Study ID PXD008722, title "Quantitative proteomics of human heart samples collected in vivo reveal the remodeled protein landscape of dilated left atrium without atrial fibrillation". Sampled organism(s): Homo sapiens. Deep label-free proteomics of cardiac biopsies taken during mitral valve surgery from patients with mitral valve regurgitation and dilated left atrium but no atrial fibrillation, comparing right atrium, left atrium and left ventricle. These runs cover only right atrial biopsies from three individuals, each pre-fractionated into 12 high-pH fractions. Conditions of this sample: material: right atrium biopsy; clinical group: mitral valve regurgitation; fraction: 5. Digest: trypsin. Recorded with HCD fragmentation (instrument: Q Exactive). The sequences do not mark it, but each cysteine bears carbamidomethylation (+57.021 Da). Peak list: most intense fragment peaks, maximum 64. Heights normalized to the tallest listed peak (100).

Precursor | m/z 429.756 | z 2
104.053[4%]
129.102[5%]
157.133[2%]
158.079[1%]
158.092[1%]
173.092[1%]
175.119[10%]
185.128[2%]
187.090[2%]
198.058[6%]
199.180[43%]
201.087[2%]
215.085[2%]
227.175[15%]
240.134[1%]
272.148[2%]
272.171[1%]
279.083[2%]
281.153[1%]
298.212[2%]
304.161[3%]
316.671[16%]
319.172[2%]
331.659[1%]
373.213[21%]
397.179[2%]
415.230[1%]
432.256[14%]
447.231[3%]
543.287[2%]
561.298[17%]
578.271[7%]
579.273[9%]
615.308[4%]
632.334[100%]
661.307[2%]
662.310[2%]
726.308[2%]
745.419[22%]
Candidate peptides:
1) LLAEKER: 99%
Explained intensity: 83%; Bond coverage: 6 of 6; Source protein: Prelamin-A/C (LMNA, P02545); Location: 337-343; Taxon: Homo sapiens; Observed mass: 857.497 Da
Fragment annotation: int(LA-CO) = 157.133 | y1-NH3+ = 158.092 | int(AE-CO) = 173.092 | y1+ = 175.119 | int(LA) = 185.128 | a2+ = 199.180 | int(AE) = 201.087 | b2+ = 227.175 | y4-H2O++ = 272.148 | y4++ = 281.153 | b3+ = 298.212 | y2+ = 304.161 | y5++ = 316.671 | y6++ = 373.213 | y3-NH3+ = 415.230 | y3+ = 432.256 | y4-H2O+ = 543.287 | y4+ = 561.298 | y5-NH3+ = 615.308 | y5+ = 632.334 | y6+ = 745.419